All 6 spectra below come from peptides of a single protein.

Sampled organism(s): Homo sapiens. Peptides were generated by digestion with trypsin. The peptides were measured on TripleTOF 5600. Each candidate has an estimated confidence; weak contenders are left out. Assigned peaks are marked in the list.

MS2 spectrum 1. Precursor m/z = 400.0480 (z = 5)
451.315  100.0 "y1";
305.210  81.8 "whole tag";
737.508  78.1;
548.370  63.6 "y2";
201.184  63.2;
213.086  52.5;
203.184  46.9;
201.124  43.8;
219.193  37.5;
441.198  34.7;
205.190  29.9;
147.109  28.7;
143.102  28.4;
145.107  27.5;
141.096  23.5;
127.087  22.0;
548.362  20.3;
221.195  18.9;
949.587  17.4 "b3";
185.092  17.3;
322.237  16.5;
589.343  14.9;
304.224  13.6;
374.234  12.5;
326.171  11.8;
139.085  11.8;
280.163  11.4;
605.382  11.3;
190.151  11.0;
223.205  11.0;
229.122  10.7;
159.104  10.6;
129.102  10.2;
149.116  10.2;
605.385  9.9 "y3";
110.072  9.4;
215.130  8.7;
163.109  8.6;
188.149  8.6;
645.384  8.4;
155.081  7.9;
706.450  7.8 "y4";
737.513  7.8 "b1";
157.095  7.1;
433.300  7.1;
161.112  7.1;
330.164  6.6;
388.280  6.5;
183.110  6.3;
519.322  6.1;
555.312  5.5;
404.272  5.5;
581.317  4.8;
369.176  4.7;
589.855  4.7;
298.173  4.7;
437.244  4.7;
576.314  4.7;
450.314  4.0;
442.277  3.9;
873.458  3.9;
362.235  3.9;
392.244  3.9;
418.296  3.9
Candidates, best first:
1. [iTRAQ8plex]-K[iTRAQ8plex]PDIDITGPK[iTRAQ8plex], very strong

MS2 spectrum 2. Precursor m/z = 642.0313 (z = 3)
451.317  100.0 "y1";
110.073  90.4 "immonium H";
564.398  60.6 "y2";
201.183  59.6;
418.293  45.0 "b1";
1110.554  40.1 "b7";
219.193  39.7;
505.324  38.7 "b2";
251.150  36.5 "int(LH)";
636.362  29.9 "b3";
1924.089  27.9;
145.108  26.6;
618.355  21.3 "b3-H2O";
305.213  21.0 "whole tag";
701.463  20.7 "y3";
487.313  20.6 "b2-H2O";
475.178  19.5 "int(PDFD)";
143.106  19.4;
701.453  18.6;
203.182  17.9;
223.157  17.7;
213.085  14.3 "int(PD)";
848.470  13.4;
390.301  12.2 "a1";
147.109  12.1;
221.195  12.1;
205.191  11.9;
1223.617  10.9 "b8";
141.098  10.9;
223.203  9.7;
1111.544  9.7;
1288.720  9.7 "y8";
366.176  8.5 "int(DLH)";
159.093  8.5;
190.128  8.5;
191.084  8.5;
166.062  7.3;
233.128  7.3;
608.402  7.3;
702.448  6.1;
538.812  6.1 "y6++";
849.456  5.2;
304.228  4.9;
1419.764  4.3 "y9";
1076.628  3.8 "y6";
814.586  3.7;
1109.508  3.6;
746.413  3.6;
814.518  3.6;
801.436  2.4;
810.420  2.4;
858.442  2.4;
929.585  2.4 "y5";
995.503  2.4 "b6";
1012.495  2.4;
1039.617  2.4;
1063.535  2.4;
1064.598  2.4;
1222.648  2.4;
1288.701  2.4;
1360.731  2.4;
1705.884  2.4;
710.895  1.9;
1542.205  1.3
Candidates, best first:
1. [iTRAQ8plex]-ISMPDFDLHLK[iTRAQ8plex], very strong

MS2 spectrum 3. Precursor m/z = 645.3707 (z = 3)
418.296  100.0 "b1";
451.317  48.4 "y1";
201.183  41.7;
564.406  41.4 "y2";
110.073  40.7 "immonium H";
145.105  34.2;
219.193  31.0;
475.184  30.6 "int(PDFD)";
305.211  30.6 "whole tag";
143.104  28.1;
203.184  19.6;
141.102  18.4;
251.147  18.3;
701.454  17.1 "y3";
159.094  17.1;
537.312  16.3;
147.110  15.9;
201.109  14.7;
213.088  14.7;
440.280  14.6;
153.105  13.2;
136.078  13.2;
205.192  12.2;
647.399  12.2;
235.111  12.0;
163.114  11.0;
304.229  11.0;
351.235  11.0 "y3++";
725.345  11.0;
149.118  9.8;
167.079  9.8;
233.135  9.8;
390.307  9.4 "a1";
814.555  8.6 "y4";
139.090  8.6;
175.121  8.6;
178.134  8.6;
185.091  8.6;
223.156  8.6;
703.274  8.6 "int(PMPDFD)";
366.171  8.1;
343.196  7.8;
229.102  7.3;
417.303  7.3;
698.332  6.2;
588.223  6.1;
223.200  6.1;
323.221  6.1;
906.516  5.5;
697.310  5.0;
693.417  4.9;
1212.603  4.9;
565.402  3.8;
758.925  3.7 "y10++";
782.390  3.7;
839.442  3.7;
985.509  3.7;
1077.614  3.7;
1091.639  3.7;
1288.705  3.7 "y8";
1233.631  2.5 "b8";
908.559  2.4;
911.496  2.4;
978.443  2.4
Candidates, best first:
1. [iTRAQ8plex]-IPMPDFDLHLK[iTRAQ8plex], very strong

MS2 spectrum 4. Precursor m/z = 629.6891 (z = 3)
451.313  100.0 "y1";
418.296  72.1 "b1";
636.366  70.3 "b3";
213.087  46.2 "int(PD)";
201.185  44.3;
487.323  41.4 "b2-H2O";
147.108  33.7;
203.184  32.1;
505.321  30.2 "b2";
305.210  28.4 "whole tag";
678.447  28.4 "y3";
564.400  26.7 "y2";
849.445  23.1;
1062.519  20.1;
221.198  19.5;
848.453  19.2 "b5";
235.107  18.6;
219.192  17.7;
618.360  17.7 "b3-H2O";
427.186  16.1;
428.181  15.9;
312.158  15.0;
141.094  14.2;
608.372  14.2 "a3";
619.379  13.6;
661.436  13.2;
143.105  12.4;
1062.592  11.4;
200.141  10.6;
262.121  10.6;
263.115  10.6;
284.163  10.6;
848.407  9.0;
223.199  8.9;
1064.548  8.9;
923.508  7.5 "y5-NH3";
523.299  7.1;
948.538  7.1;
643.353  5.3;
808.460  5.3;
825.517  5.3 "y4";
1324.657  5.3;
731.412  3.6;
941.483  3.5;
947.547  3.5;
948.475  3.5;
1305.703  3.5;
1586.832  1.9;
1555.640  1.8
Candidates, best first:
1. [iTRAQ8plex]-ISMPDVDFNLK[iTRAQ8plex], very strong

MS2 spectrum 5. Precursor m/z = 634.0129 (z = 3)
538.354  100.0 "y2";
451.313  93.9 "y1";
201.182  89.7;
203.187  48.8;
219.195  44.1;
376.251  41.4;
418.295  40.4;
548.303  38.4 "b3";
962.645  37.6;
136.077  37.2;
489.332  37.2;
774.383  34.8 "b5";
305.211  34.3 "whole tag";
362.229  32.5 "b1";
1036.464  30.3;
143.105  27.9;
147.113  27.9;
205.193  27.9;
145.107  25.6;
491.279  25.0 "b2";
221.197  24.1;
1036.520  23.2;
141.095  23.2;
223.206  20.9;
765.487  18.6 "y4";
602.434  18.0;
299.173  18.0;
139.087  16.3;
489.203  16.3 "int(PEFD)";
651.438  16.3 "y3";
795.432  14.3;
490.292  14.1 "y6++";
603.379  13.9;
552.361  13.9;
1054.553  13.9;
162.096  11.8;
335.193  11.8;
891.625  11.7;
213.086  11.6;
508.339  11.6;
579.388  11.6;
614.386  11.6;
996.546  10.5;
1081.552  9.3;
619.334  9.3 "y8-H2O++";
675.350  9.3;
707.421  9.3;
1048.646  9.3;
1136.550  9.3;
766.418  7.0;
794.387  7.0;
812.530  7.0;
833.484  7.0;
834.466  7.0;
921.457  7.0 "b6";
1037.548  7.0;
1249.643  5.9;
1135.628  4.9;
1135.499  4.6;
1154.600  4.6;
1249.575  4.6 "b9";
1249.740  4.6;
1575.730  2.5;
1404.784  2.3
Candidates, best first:
1. [iTRAQ8plex]-GEGPEFDVNLSK[iTRAQ8plex], very strong

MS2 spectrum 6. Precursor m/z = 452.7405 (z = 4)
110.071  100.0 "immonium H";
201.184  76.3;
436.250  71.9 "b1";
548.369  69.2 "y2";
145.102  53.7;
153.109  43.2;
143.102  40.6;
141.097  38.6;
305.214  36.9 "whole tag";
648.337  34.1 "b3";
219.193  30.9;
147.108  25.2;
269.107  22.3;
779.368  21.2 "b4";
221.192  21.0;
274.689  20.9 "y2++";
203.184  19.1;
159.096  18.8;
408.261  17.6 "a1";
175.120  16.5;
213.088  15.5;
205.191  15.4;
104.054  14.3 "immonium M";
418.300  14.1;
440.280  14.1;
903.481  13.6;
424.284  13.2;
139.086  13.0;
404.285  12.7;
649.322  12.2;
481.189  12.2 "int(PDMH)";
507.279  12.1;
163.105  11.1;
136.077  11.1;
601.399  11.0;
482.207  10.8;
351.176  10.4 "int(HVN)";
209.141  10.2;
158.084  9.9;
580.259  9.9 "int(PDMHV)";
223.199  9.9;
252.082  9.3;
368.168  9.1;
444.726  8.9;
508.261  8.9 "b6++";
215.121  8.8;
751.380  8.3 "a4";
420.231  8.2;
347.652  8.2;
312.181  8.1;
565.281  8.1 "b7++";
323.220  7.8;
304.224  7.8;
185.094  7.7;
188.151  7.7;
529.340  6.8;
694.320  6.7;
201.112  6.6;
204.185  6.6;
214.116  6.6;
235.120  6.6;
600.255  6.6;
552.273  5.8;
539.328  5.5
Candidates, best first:
1. [iTRAQ8plex]-MPDMHVNMPK[iTRAQ8plex], very strong

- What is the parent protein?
  Neuroblast differentiation-associated protein AHNAK (AHNAK, Q09666).